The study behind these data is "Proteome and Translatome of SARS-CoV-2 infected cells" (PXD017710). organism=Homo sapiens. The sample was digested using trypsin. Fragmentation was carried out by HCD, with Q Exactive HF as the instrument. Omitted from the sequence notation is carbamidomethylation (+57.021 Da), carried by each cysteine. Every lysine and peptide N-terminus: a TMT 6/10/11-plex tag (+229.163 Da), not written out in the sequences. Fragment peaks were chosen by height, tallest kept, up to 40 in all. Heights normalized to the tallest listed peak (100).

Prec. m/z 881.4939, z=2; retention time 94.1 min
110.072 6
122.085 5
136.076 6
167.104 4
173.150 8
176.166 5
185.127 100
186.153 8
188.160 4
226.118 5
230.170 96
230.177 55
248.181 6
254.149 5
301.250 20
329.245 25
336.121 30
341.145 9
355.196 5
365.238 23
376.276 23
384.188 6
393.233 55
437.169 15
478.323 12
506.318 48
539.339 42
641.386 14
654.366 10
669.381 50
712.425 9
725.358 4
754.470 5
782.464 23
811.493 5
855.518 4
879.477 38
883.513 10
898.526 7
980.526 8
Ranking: {"YLYLTPQDYK": 0.99}
Formula: C79[13C]8H130N14[15N]2O22
Theoretical neutral mass: 1760.9755 Da
Matched intensity: 59%
Bonds covered: 8 of 9
From protein: Acetyl-CoA carboxylase 1 (ACACA, Q13085)
Location: 1750-1759
Stretches of unproven order: P6-Q7
Matched peaks: 136.076 is imm(Y), 226.118 is int. PQ, 230.170 is intact tag, 341.145 is int. PQD, 365.238 is a1, 376.276 is y1, 393.233 is b1, 478.323 is a2, 506.318 is b2, 539.339 is y2, 641.386 is a3, 654.366 is y3, 669.381 is b3, 754.470 is a4, 782.464 is b4, 855.518 is a5, 879.477 is y5, 883.513 is b5, 980.526 is y6